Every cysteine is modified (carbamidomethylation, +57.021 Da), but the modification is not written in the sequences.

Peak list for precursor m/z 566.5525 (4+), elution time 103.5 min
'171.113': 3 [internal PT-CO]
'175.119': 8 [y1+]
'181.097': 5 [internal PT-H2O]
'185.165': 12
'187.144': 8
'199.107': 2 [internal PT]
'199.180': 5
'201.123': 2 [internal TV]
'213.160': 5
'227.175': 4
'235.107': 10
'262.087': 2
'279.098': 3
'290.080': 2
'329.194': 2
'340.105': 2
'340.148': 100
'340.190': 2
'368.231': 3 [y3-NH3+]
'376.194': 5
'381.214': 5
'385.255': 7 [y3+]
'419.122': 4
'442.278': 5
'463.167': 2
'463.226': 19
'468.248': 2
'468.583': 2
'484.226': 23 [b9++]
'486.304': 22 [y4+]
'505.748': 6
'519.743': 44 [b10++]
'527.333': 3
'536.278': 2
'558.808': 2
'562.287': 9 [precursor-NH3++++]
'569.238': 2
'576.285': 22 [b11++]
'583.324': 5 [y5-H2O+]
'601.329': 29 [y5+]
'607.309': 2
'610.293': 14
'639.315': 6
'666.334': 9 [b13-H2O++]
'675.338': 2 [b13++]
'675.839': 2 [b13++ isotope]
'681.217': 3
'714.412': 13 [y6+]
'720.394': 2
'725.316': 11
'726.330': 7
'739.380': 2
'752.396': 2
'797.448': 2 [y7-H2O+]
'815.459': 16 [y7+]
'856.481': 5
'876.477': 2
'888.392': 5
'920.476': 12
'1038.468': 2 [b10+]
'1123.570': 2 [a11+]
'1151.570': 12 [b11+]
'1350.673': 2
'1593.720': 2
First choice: VRDVMHGGDALPTVTLDTPIR (very high, 99%)
Modifications: none
Monoisotopic mass: 2262.1791 Da
Share of listed intensity explained: 46%
Cleavages seen: 10 of 20
Species: Bdellovibrio bacteriovorus
Measured neutral mass: 2262.181 Da
Stretches of unproven order: V1-D9, P12-T13, P19-I20

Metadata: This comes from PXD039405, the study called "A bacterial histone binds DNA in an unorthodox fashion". Digestion was done with trypsin. Fragmentation method: HCD.